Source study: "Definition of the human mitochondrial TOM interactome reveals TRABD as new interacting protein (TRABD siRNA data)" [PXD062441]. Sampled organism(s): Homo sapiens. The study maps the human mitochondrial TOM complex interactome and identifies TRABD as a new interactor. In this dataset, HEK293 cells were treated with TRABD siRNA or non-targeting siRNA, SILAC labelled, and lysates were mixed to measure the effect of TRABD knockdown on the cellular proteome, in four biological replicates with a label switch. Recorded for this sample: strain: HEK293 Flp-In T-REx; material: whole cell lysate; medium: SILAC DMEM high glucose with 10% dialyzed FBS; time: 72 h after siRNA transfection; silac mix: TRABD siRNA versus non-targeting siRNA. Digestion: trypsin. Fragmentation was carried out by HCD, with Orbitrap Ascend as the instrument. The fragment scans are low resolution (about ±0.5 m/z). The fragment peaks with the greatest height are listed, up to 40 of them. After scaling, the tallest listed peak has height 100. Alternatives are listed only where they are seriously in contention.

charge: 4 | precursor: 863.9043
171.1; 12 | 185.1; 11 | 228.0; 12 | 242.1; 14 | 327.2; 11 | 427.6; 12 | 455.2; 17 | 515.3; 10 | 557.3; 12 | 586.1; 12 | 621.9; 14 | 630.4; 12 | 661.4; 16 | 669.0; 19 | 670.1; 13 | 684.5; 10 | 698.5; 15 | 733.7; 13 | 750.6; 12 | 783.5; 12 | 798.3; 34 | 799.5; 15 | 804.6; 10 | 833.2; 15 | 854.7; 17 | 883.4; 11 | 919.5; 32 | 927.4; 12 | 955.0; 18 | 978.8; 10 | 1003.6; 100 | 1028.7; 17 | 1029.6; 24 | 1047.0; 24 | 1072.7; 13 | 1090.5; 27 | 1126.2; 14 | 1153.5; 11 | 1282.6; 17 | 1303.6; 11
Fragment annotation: 185.1 = y1 +R[+10.0083], 661.4 = y5, 798.3 = y6 +H, 927.4 = y7 +E, 1153.5 = y9 +LL, 1282.6 = y10 +E, 919.5 = y17(2+), 955.0 = y18(2+) +A, 1003.6 = y19(2+) +P, 1047.0 = y20(2+) +S, 1090.5 = y21(2+) +S, 1126.2 = y22(2+) +A, 515.3 = b6, 586.1 = b7 +A, 1029.6 = b26(2+), 327.2 = y2-H2O, 171.1 = b2-H2O, 242.1 = b3-H2O, 698.5 = y11(2+) or y20(3+)
Rank 1: STAPSAAASASASAAASSPAGGGAEALELLEHC[+57.0215]GVC[+57.0215]R[+10.0083]
Estimated confidence: 0.90
Modifications: carbamidomethylation on C33, carbamidomethylation on C36 and a heavy SILAC label on R37
Monoisotopic mass: 3451.5972 Da
Backbone bonds with an ion: 15 of 36
Source protein: Transcription intermediary factor 1-beta (TRIM28, Q13263)
Precursor neutral mass: 3451.588 Da
Order not fixed by the main ion series: S1-A6, A8-A15, G21-A26, C33-C36